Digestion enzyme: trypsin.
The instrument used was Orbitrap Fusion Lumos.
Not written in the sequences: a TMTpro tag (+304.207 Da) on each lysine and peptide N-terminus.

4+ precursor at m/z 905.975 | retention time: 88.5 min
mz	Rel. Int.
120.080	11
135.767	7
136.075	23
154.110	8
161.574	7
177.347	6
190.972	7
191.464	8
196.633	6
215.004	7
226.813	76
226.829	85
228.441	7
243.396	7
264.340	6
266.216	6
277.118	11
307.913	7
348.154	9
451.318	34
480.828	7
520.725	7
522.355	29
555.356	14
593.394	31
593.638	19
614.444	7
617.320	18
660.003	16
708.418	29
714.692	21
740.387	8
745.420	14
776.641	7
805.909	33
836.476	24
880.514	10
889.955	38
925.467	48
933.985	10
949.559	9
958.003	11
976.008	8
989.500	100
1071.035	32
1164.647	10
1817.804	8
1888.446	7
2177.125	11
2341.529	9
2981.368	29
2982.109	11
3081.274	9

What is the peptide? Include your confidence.
HLPLDFHPM(+15.99)AMPAAQYFEAIALQDAAK, probable, 95%

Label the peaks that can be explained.
y1 at 451.318, y2 at 522.355, y3 at 593.394, y4 at 708.418, y5 at 836.476, y6 at 949.559, b2 at 555.356, b5 at 880.514, b7 at 1164.647, b10++ at 740.387, b11++ at 805.909, b13++ at 889.955, b13+++ at 593.638, b14++ at 925.467, b14+++ at 617.320, b15++ at 989.500, b15+++ at 660.003, b16++ at 1071.035, FE internal at 277.118, FEA internal at 348.154, imm(F) at 120.080, imm(Y) at 136.075